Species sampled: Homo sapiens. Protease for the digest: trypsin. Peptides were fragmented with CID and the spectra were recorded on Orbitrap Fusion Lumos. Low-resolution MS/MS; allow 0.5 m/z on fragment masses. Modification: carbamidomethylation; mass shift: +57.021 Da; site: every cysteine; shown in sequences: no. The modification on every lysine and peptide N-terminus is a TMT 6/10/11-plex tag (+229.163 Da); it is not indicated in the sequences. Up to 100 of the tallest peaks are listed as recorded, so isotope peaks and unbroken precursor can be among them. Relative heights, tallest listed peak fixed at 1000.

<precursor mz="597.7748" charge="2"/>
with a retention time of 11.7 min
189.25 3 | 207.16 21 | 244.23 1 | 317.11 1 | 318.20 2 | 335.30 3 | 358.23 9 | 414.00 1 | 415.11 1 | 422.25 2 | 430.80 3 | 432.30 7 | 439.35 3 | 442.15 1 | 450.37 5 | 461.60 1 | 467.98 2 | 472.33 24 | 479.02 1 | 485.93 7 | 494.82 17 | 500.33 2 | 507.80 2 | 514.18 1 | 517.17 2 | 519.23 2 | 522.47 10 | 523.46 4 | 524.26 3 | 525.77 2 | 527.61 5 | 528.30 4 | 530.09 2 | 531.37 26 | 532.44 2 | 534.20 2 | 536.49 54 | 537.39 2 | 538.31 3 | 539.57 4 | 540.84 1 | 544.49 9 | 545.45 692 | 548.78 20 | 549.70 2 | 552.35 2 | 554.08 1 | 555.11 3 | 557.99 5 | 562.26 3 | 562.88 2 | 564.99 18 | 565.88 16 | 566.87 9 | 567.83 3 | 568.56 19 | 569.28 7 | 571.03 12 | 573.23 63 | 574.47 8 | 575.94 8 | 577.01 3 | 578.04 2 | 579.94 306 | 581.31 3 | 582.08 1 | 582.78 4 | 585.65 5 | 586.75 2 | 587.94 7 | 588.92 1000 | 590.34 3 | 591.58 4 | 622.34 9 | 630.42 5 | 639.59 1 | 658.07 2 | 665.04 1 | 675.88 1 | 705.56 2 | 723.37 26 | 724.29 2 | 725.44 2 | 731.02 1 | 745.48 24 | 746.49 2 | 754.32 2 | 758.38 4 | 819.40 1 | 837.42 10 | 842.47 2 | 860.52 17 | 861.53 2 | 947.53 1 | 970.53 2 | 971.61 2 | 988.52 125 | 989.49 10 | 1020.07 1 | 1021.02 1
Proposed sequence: QNTGDDQTS (secure, 99%)
Elemental formula: C43[13C]4H76N13[15N]O22
Precursor mass error: -1.1 ppm
Backbone bonds with an ion: 4 of 8
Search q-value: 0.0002
Protein: Golgi apparatus membrane protein TVP23 homolog B (TVP23B, Q9NYZ1)
Species: Homo sapiens
Observed mass: 1193.535 Da
Order not fixed by the main ion series: Q1-N2, G4-D5, D6-Q7, T8-S9
Assigned peaks:
207.16,y2+
472.33,b2+
545.45,a3+
573.23,b3+
588.92,precursor-H2O++
723.37,y7+
724.29,y7+ M+1
745.48,b5+
746.49,b5+ M+1
988.52,b7+
989.49,b7+ M+1